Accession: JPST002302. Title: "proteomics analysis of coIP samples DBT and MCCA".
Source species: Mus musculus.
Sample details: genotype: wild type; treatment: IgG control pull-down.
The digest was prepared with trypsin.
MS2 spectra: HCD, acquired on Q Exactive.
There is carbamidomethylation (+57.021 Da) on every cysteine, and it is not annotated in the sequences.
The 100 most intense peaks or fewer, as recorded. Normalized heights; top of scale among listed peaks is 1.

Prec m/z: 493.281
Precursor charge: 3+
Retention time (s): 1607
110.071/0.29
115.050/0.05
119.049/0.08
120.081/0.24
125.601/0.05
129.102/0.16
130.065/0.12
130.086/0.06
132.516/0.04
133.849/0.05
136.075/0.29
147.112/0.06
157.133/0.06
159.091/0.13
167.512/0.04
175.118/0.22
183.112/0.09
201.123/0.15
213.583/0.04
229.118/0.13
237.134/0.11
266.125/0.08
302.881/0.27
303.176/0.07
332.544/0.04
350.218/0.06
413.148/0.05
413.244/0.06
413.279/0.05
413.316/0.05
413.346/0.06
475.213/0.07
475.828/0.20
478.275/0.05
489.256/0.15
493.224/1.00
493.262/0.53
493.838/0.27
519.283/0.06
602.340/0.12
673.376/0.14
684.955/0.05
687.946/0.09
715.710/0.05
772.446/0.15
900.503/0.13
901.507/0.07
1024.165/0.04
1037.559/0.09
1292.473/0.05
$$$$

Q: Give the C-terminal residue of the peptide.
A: Arginine, i.e. R.

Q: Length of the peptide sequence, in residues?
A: Its length is 12 residues.

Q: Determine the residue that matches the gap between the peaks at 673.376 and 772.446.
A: The difference is 99.070, which corresponds to valine (V), residue mass 99.068.

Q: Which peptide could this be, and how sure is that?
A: LDIVHQVAIWQR (0.99)

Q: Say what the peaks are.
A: 110.07 imm. H, 159.09 imm. W, 175.12 y1, 201.12 a2, 229.12 b2, 303.18 y2, 350.22 int. IVH, 478.28 int. IVHQ, 489.26 y3, 519.28 y8^2+, 602.34 y4, 673.38 y5, 772.45 y6, 900.50 y7, 901.51 y7 iso1, 1037.56 y8

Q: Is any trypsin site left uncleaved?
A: Count: 0.

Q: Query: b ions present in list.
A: b2.

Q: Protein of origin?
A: Large ribosomal subunit protein uL4m (Mrpl4, Q9DCU6), residues 93 to 104.